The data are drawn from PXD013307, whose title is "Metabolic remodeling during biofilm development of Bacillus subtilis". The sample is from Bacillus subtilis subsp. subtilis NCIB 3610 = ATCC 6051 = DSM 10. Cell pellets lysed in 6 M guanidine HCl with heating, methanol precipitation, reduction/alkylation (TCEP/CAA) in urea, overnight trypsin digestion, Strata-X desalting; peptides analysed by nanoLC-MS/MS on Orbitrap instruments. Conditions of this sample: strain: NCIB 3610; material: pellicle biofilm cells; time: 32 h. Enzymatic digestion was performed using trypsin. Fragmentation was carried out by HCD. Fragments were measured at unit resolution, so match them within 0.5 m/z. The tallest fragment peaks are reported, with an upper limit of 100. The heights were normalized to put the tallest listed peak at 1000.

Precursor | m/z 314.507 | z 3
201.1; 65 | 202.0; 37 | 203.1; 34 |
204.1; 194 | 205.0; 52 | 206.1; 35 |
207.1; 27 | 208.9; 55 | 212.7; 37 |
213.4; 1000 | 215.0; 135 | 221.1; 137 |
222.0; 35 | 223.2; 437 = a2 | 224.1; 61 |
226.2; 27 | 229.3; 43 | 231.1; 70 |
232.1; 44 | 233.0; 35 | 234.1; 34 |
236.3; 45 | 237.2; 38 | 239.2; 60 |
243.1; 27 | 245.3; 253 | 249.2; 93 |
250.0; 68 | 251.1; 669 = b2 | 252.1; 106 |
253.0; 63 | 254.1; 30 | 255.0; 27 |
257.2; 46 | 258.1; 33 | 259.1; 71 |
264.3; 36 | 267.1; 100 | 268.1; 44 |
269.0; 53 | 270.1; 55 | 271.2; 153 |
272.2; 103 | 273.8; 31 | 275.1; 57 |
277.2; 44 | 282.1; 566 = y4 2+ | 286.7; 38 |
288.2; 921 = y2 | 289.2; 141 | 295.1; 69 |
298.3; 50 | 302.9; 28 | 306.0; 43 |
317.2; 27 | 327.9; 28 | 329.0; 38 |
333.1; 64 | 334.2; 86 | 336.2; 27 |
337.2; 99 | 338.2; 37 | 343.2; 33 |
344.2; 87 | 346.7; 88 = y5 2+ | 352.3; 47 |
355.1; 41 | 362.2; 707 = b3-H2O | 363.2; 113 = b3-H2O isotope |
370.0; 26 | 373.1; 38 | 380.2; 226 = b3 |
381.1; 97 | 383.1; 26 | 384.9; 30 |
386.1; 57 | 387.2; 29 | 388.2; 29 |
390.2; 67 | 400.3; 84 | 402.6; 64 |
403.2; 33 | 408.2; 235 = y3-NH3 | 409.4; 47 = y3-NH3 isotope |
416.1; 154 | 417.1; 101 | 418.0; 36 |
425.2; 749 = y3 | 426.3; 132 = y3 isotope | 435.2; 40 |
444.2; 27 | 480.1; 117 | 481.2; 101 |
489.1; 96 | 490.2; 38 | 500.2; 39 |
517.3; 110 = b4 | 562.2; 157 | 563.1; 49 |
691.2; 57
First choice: HLEHHLR - 99%
Modifications: none
Intensity explained: 44%
Cleavages seen: 4 of 6
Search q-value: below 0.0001
From protein: N-acetyl-S-(2-succino)cysteine monooxygenase (scmK, P54950)
Protein positions: 143-149
Residues the ladder does not order: H1-L2, L6-R7